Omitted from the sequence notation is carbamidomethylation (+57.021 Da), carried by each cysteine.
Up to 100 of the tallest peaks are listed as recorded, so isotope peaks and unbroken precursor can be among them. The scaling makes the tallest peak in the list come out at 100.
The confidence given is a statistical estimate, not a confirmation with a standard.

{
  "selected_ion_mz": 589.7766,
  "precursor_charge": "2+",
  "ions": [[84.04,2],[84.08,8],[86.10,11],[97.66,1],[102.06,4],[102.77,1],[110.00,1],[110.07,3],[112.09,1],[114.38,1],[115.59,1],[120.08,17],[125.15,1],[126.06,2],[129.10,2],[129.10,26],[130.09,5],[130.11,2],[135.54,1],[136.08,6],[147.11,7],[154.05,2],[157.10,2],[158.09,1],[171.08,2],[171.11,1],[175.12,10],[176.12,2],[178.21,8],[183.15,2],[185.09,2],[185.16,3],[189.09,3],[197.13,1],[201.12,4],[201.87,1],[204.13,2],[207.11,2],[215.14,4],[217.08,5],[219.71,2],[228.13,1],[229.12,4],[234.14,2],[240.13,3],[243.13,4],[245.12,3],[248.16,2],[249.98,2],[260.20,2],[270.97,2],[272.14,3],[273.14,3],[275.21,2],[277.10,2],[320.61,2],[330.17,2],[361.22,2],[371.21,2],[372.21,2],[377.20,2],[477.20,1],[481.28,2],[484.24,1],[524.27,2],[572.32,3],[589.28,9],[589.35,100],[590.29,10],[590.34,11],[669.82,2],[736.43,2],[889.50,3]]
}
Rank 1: LDTKNN[+0.9840]N[+0.9840]ETK 35%; or LDTKN[+0.9840]NN[+0.9840]ETK 30%; or LDTKN[+0.9840]N[+0.9840]NETK 20%; or none of these 15%
Positional isomers that this scan does not fully resolve.
Neutral mass: 1177.539 Da
Annotated peaks (best match):
  84.04 immonium E-H2O
  84.08 immonium K-NH3
  86.10 immonium L/I
  102.06 immonium E
  129.10 y_1-H2O
  130.09 y_1-NH3
  130.11 y_1-H2O+i
  147.11 y_1
  201.12 a_2
  229.12 b_2
  248.16 y_2
  330.17 b_3
  377.20 y_3

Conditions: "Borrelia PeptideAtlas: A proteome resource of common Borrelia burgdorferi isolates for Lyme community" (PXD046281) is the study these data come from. Sample: Borreliella burgdorferi. Sample details: run type: fraction series; strain: B31-5A4; extract: total proteome, high pH reversed-phase fractionation; fraction: fraction 8.